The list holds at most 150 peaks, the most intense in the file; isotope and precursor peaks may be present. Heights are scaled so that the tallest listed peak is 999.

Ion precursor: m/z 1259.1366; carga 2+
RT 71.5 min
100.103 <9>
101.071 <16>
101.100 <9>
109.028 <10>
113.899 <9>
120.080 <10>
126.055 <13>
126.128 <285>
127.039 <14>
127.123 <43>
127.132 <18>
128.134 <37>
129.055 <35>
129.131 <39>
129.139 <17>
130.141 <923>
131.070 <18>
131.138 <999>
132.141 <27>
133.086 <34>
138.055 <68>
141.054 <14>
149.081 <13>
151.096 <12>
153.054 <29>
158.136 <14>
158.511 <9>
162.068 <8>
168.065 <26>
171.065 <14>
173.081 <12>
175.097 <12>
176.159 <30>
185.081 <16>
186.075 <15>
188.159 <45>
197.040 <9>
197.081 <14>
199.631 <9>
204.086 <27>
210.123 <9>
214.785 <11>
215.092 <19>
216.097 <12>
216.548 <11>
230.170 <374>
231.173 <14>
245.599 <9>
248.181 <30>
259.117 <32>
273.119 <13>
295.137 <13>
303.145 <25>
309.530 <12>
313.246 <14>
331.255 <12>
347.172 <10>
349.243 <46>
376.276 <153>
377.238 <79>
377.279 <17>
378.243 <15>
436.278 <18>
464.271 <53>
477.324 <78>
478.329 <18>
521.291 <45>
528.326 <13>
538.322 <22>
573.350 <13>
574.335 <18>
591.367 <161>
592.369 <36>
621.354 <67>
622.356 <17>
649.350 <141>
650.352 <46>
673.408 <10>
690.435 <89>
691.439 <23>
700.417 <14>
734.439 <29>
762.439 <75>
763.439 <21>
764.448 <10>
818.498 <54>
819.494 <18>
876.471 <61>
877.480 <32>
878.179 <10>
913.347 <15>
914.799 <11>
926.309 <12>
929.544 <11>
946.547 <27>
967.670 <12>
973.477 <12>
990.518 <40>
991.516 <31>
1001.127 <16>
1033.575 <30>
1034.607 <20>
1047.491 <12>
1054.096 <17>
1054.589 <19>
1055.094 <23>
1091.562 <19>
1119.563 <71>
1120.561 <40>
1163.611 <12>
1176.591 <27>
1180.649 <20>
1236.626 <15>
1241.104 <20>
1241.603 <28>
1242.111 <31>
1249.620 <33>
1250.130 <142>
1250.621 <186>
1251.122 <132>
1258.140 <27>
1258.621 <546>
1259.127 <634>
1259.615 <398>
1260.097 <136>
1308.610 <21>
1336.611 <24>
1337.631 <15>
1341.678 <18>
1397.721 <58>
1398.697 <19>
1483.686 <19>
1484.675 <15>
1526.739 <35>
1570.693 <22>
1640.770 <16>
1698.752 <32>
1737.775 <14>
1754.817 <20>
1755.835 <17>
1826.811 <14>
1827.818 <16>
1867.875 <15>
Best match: (tmt)-FSGQLNNEGC(cam)FSQQVNTK(tmt) as its M+1 isotope
Confidence in the match: probable
Other candidates: -
Monoisotopic mass: 2515.2531 Da | Residues the ladder does not order: none
Matched peaks:
101.071  imm. Q
120.080  imm. F
126.128  tag reporter
127.123  tag reporter
127.132  tag reporter
128.134  tag reporter
129.131  tag reporter
129.139  tag reporter
130.141  tag reporter
131.138  tag reporter
132.141  tag reporter iso1
216.097  int. SQ
230.170  tag ion
231.173  tag ion iso1
273.119  int. SGQ
349.243  a1
376.276  y1
377.238  b1
377.279  y1 iso1
378.243  b1 iso1
436.278  a2
464.271  b2
477.324  y2
478.329  y2 iso1
521.291  b3
573.350  y3-18
574.335  y3-17
591.367  y3
592.369  y3 iso1
621.354  a4
622.356  a4 iso1
649.350  b4
650.352  b4 iso1
673.408  y4-17
690.435  y4
691.439  y4 iso1
734.439  a5
762.439  b5
763.439  b5 iso1
764.448  b5 iso2
818.498  y5
819.494  y5 iso1
876.471  b6
877.480  b6 iso1
946.547  y6
973.477  b7-17
990.518  b7
991.516  b7 iso1
1033.575  y7
1091.562  a8
1119.563  b8
1120.561  b8 iso1
1163.611  y8-17
1176.591  b9
1180.649  y8
1249.620  precursor-18^2+
1250.130  precursor-17^2+
1250.621  precursor-17^2+ iso1
1251.122  precursor-17^2+ iso2
1308.610  a10
1336.611  b10
1397.721  y10
1483.686  b11
1526.739  y11
1570.693  b12
1640.770  y12
1698.752  b13
1737.775  y13-17
1754.817  y13
1826.811  b14
1827.818  b14 iso1

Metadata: Origin (species): Bos taurus. Recorded for this sample: material: serum; time: 12-24 h after calving; mixed groups: retained placenta and physiologic puerperium samples plus pooled internal standard. The proteins had been digested by trypsin. MS used: Q Exactive.